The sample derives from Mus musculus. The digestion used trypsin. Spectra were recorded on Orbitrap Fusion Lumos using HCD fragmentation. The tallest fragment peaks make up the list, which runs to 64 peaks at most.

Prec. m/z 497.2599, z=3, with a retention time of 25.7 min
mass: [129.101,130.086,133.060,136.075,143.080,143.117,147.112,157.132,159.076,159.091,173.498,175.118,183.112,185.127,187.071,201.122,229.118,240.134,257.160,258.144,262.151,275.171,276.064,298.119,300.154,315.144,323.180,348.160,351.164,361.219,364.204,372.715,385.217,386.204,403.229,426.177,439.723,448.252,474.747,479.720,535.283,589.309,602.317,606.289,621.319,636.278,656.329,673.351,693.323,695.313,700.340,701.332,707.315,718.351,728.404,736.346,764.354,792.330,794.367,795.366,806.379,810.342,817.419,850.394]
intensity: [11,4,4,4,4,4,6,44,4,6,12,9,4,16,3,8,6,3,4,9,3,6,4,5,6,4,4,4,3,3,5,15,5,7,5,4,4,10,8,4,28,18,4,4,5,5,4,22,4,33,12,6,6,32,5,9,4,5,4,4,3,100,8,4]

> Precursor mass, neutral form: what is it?
The neutral mass is 1488.758 Da, from (m/z − 1.00728) × 3.

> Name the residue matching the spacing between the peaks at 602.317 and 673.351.
The difference is 71.034, which corresponds to alanine (A), residue mass 71.037.

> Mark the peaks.
  129.10 b2^2
  130.09 y1-NH3
  147.11 y1
  159.09 immonium W
  257.16 y2-H2O
  258.14 y2-NH3
  275.17 y2
  300.15 internal EAV
  351.16 y5-NH3^2
  385.22 y3-H2O
  386.20 y3-NH3
  403.23 y3
  589.31 y4
  602.32 b5
  656.33 b6-NH3
  673.35 b6
  700.34 y5-H2O
  718.35 y5
  817.42 y6

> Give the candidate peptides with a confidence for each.
KKESEAVEWQQK (99%)

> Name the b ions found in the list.
b2, b5 and b6.

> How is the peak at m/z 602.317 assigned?
The signal at m/z 602.317 is annotated b5: the first 5 residues (KKESE), charge 1+.

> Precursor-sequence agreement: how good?
The m/z should be 497.2597 in theory, so the error is +0.4 ppm.

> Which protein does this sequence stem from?
Moesin (Msn, P26041), residues 437 to 448.